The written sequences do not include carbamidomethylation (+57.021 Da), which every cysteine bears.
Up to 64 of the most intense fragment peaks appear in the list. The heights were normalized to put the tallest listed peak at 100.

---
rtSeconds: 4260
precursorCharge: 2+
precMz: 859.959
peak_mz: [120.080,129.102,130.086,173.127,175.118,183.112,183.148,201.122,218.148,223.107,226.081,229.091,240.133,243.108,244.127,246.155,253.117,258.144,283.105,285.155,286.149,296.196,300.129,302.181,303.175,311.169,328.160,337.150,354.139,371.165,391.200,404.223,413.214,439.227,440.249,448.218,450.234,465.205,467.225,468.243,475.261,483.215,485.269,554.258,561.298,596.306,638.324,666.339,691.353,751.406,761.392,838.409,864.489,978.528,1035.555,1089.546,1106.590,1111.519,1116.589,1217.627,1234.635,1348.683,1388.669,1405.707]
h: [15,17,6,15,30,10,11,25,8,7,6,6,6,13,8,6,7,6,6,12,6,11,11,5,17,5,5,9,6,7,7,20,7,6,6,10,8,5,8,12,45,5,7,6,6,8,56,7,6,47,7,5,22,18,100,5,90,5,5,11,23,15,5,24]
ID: LSLGNQAGNLLYATGAR
Conf.: 99%
Other possibilities: none
Modifications: none | Cleavages seen: 15 of 16 | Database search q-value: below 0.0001 | Protein: DUF4340 domain-containing protein (NITMOv2_1172, A0A0K2G9H5) | Position in protein: 410-426 | Order taken from the database: L1-S2
Explained peaks: a_2 (173.127); y_1 (175.118); b_2-H2O (183.112); b_2 (201.122); internal SLG-H2O (240.133); internal NQ (243.108); y_2 (246.155); internal SLG (258.144); internal LGN (285.155); y_3-NH3 (286.149); b_3-H2O (296.196); internal GNQ (300.129); y_3 (303.175); internal GNQA (371.165); y_4 (404.223); internal LGNQ (413.214); b_5-NH3 (468.243); y_5 (475.261); b_5 (485.269); b_6-NH3 (596.306); y_6 (638.324); y_13-NH3^2 (666.339); y_7 (751.406); b_9-NH3 (838.409); y_8 (864.489); y_9 (978.528); y_10 (1035.555); y_11 (1106.590); y_12-NH3 (1217.627); y_12 (1234.635); y_13 (1348.683); y_14-NH3 (1388.669); y_14 (1405.707)

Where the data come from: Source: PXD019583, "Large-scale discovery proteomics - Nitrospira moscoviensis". Taxonomy: Nitrospira moscoviensis. Experimental condition: run type: fraction series; strain: M-1; genome: NZ_CP011801.1; material: cells; medium: NOB mineral salts medium with nitrite; setting: membrane bioreactor, steady state; extract: soluble protein fraction, high pH reversed-phase fractionated; fraction: high pH fraction 6. The digestion used trypsin. Tandem mass spectra were obtained on Q Exactive.